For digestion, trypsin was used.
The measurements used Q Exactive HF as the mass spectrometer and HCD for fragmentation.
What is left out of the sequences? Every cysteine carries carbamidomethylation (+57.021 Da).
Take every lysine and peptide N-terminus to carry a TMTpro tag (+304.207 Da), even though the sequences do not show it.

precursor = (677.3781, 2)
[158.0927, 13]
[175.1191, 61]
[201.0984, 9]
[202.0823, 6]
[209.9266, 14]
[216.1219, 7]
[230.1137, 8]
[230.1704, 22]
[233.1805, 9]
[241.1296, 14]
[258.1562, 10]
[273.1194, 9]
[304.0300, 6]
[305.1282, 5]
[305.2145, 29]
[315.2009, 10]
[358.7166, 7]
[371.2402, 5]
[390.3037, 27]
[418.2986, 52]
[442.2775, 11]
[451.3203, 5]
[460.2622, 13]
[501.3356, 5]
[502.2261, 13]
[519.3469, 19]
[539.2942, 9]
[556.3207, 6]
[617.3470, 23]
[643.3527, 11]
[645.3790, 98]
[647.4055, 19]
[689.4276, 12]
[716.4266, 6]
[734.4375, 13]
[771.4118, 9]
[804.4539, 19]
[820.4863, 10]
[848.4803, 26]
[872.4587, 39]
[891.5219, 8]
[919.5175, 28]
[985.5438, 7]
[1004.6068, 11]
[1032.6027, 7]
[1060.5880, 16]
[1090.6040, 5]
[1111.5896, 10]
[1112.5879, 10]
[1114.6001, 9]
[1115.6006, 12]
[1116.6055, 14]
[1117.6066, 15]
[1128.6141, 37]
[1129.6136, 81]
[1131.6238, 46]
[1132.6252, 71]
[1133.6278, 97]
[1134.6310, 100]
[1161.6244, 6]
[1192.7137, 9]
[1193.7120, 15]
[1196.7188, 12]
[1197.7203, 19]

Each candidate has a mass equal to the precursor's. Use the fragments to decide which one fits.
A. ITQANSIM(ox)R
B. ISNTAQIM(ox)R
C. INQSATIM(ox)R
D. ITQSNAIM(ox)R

The answer is ITQSNAIM(ox)R, option D.

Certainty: very strong, 99%
Fragment annotation: 158.0927 (y1-NH3); 175.1191 (y1); 258.1562 (y2-CH4SO); 273.1194 (internal SNA); 305.1282 (y2-NH3); 305.2145 (cleaved tag); 371.2402 (y3-CH4SO); 390.3037 (a1); 418.2986 (b1); 442.2775 (y4-CH4SO); 501.3356 (b2-H2O); 519.3469 (b2); 556.3207 (y5-CH4SO); 643.3527 (y6-CH4SO); 645.3790 (p-CH4SO 2+); 647.4055 (b3); 716.4266 (b4-H2O); 734.4375 (b4); 771.4118 (y7-CH4SO); 820.4863 (a5); 848.4803 (b5); 872.4587 (y8-CH4SO); 891.5219 (a6); 919.5175 (b6); 1004.6068 (a7); 1032.6027 (b7); 1161.6244 (b8-H2O)